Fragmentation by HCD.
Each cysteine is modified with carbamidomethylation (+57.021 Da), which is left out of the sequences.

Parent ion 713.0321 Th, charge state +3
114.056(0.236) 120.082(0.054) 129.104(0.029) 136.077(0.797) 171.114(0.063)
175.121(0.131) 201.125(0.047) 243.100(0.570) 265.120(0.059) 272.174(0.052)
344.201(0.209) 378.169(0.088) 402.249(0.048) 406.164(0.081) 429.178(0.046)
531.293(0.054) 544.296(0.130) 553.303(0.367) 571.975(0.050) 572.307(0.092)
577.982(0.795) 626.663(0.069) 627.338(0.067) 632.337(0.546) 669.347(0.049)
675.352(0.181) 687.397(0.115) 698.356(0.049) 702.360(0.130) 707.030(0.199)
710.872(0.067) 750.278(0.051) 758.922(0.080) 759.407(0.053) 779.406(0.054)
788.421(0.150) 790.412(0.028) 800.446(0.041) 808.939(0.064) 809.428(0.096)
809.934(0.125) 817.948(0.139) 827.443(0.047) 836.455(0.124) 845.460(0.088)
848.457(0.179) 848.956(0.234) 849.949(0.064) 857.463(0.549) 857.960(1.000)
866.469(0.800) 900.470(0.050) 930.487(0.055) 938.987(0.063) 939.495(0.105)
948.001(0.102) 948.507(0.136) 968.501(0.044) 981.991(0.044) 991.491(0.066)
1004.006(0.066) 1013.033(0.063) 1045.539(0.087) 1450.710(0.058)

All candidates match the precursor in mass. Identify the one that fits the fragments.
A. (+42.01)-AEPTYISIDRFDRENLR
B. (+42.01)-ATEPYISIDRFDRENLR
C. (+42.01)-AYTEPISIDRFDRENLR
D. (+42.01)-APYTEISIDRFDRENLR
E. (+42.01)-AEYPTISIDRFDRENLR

Best fit: E

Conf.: 0.99
Assignments:
y1 175.121
y3 402.249
y4 531.293
y5 687.397
y5++ 344.201
y8++ 553.303
y11++ 710.872
y13++ 817.948
y14++ 866.469
y14+++ 577.982
y15++ 948.001
y15+++ 632.337
y16+++ 675.352
b1 114.056
b2 243.100
b3 406.164
b12 1450.710
b16++ 981.991
y8-H2O++ 544.296
y11-NH3++ 702.360
y13-H2O++ 808.939
y13-NH3++ 809.428
y14-H2O++ 857.463
y14-NH3++ 857.960
y15-H2O++ 938.987
y15-NH3++ 939.495
y16-NH3++ 1004.006
a3 378.169
parent-H2O+++ 707.030
internal IS 201.125
internal PTISID 627.338
imm. F 120.082
imm. Y 136.077
y13-NH3++ isotope 809.934
y15++ isotope 948.507